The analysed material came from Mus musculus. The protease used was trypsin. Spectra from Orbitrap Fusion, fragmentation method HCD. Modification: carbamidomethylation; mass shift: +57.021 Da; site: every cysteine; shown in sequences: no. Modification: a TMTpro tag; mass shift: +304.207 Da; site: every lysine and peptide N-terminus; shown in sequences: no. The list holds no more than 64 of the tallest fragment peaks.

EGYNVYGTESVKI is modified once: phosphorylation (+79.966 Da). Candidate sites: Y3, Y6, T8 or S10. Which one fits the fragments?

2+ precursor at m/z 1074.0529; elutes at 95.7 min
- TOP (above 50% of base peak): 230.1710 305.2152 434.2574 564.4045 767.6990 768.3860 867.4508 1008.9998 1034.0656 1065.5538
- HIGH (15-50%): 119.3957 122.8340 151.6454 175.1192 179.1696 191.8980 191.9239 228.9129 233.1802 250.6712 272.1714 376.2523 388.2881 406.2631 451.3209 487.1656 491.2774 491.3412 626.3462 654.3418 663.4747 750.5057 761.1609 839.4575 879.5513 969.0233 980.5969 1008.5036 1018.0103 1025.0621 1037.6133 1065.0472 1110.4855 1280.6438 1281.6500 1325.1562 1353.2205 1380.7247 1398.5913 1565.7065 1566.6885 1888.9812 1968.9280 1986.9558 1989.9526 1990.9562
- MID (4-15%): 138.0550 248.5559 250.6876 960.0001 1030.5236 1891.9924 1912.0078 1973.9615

The peptide is EGYNVY(ph)GTESVKI; the site is Y6. Evidence: y6 at 980.5969, y7 at 1037.6133 and b6 at 1110.4855. Fits Y6. Does not fit T8. The evidence from b3 at 654.3418, b4 at 768.3860 and b5 at 867.4508 fits Y6 and not Y3. Agreement with y4 at 750.5057, y7 at 1037.6133 and b6 at 1110.4855 is found for Y6 but not for S10.

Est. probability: 98%
Fragment assignments: whole tag at 305.22 | a1 at 406.26 | b1 at 434.26 | b2 at 491.28 | y2 at 564.40 | a3 at 626.35 | b3 at 654.34 | y3 at 663.47 | y4 at 750.51 | b4 at 768.39 | a5 at 839.46 | b5 at 867.45 | y5 at 879.55 | y6 at 980.60 | b12 2+ at 1008.50 | b12 2+ isotope at 1009.00 | precursor-H3PO4 2+ at 1025.06 | y7 at 1037.61 | precursor-H2O 2+ at 1065.05 | precursor-H2O 2+ isotope at 1065.55 | b6 at 1110.49 | y8 at 1280.64 | y8 isotope at 1281.65